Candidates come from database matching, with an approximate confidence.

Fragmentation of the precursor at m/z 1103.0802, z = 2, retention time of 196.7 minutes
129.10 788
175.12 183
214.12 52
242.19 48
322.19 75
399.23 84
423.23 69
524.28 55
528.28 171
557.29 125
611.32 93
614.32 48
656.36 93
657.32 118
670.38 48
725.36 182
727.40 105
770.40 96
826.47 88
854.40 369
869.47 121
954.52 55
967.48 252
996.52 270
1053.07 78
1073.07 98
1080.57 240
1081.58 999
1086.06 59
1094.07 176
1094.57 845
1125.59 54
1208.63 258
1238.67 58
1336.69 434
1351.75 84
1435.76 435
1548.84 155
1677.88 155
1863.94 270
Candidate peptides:
* (carb)-GIKGEEIVQQLIENSTTFR [99%]
Modifications: carbamylation on the N-terminus | Chemical formula: C95H157N27O33 | Calculated mass: 2204.1437 Da | Precursor mass error: +1.0 ppm | Intensity explained: 69% | Cleavages seen: 18 of 18 | From protein: tRNA (adenine(58)-N(1))-methyltransferase non-catalytic subunit TRM6 (TRMT6, Q9UJA5) | Organism: Homo sapiens | Neutral mass: 2204.146 Da | Residues the ladder does not order: none
Matched peaks:
1094.57: precursor-NH3²⁺
1435.76: y12
1336.69: y11
854.40: y7
1863.94: y16
996.52: y17²⁺
1208.63: y10
967.48: y8
1080.57: y9
175.12: y1
725.36: y6
1094.07: precursor-H2O²⁺
528.28: b5
1548.84: y13
1677.88: y14
869.47: b8
657.32: b6
770.40: b7
611.32: y5
1351.75: b12
399.23: b4
1053.07: y18²⁺
322.19: y2
423.23: y3
1238.67: b11
524.28: y4
1125.59: b10
214.12: b2
242.19: internal IK

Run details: The sample was prepared from Homo sapiens. The sample: material: cells; strain: 143B.TK- and its rho0 derivative (mixed); method: SILAC labelling, Q Exactive; silac mix: rho0 cells versus parental 143B.TK- cells. Digestion enzyme: trypsin. Fragmentation mode: HCD.